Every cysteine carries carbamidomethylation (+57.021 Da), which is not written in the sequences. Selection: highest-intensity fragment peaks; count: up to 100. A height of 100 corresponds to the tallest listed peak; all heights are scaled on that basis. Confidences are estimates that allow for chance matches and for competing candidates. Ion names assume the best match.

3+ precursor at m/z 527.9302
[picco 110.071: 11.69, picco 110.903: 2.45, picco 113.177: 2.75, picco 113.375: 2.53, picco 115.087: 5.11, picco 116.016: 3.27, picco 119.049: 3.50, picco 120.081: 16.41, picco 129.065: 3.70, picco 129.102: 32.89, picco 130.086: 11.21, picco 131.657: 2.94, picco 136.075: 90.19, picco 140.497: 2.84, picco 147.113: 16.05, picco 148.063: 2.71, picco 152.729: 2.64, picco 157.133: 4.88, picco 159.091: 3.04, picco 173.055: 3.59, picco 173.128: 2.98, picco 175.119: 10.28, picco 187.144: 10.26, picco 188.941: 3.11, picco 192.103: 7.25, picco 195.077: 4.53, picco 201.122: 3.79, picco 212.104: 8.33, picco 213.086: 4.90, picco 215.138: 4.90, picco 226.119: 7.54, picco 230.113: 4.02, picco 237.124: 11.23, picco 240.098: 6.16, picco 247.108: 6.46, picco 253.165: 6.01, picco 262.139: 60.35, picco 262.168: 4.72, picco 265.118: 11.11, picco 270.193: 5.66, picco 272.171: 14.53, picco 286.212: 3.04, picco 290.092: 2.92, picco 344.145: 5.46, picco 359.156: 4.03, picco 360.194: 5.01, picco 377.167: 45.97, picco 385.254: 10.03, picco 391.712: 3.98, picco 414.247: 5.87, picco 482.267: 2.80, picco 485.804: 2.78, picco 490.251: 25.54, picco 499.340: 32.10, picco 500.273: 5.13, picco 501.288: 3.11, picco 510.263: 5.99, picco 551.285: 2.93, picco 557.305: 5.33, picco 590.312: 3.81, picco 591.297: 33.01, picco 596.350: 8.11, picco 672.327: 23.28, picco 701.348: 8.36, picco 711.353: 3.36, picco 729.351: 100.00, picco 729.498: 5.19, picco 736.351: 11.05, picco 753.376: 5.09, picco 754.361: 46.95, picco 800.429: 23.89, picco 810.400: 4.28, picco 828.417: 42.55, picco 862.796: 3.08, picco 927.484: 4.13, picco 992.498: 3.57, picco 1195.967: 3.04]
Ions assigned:
147.113	y1
262.139	y2
377.167	y3
490.251	y4
591.297	y5
754.361	y6
270.193	b2
557.305	b5
672.327	b6
729.351	b7
828.417	b8
129.102	y1-H2O
130.086	y1-NH3
359.156	y3-H2O
736.351	y6-H2O
253.165	b2-NH3
482.267	b4-H2O
800.429	a8
173.055	int. GD
187.144	int. TL-CO
215.138	int. TL
237.124	int. YT-CO
247.108	int. YT-H2O
265.118	int. YT
344.145	int. LN(+0.98)D
136.075	immonium Y
ID: LRTEGDGVYTLN(+0.98)DK
ID confidence: firm
Modified residues: deamidation on N12
Elemental formula: C67H108N18O26
Order not shown by the fragments: L1-R2, T3-G5

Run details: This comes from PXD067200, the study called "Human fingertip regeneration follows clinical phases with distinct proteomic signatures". The biological source of the sample is Homo sapiens. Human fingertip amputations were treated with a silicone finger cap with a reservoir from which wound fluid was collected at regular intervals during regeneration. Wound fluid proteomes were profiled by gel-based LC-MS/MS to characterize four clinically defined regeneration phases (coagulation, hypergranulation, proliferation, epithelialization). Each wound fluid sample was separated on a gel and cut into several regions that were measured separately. The sample: material: wound fluid; clinical group: fingertip amputation wound; treatment: silicone finger cap. Proteins were subjected to digestion with trypsin. The measurements were made on Q Exactive HF.